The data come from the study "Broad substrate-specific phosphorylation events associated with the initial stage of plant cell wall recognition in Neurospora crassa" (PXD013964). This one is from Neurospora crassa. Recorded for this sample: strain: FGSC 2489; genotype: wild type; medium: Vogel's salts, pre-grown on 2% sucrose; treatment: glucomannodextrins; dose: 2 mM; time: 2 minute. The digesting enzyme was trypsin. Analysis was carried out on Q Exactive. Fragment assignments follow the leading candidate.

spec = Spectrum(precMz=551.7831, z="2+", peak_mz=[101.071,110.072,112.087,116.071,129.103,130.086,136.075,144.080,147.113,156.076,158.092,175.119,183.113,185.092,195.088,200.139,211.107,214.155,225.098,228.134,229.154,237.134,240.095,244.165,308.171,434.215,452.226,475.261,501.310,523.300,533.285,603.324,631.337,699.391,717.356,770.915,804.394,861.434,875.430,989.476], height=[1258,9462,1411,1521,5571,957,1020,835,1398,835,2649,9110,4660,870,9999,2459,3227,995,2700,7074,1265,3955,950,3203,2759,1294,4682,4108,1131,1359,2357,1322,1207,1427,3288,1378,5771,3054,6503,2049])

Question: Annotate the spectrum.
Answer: 175.119 = y1, 475.261 = y4, 603.324 = y5, 717.356 = y6, 804.394 = y7, 875.430 = y8, 989.476 = y9, 228.134 = b2, 158.092 = y1-NH3, 211.107 = b2-NH3, 200.139 = a2, 101.071 = imm Q, 112.087 = imm R-NH3

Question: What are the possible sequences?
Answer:
1. LNASNQSNVR 0.99